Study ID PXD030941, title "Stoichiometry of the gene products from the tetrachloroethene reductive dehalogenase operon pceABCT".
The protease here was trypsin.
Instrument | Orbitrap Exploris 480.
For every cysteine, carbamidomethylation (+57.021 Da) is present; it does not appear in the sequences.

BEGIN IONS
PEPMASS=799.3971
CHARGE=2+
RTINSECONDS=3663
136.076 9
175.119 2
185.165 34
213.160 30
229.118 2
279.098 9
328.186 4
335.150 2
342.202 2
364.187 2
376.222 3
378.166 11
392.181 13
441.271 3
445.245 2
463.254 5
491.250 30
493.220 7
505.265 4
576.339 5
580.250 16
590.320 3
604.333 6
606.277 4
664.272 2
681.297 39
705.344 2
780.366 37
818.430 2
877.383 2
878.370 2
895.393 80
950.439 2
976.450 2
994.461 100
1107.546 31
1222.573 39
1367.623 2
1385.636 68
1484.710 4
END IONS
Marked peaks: 136.076 = immonium Y, 175.119 = y1, 185.165 = a2, 213.160 = b2, 229.118 = int(DI), 279.098 = int(YD), 328.186 = int(DIV), 335.150 = y2, 376.222 = b3, 378.166 = int(VYD), 392.181 = int(YDI), 463.254 = a4, 491.250 = b4, 493.220 = y4, 576.339 = a5, 580.250 = y5, 604.333 = b5, 664.272 = y6-NH3, 681.297 = y6, 780.366 = y7, 818.430 = b7, 877.383 = y8-H2O, 878.370 = y8-NH3, 895.393 = y8, 976.450 = y9-H2O, 994.461 = y9, 1107.546 = y10, 1222.573 = y11, 1367.623 = y12-H2O, 1385.636 = y12, 1484.710 = y13
Sequence: IVYDIVDVTSGTCR [secure]
Modified residues: only the fixed ones; Theoretical neutral mass: 1596.7818 Da; Intensity explained: 96%; Bond coverage: 12 of 13; Measured neutral mass: 1596.780 Da; Residues whose order the peaks leave open: G11-T12